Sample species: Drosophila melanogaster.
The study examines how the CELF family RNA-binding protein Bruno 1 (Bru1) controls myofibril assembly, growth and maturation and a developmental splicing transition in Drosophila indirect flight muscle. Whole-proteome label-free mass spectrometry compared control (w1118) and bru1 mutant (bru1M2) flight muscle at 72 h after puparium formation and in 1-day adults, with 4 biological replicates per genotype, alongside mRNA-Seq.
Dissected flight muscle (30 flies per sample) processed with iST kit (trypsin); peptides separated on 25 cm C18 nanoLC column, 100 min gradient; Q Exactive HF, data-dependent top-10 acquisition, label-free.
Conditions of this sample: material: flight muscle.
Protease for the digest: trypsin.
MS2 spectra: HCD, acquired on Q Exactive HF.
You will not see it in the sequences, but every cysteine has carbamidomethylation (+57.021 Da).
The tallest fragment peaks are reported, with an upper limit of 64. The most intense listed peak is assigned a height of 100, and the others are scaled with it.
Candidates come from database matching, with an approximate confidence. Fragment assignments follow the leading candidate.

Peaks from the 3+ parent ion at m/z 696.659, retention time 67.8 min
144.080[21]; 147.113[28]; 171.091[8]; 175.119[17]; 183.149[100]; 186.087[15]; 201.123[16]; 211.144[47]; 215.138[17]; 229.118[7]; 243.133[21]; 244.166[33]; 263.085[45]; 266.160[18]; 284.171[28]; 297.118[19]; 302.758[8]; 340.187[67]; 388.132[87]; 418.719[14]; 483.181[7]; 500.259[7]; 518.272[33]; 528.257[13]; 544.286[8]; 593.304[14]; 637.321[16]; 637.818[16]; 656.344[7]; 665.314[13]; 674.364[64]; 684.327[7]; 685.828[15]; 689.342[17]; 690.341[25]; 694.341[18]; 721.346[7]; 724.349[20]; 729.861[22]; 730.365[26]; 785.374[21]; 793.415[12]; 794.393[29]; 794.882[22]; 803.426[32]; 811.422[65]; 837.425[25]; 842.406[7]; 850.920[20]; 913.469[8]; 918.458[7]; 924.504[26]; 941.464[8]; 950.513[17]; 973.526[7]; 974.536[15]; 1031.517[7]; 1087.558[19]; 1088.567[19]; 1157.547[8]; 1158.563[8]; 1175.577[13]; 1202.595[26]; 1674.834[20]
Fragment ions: nothing assigned
Best candidate: unidentified
Neutral mass: 2086.955 Da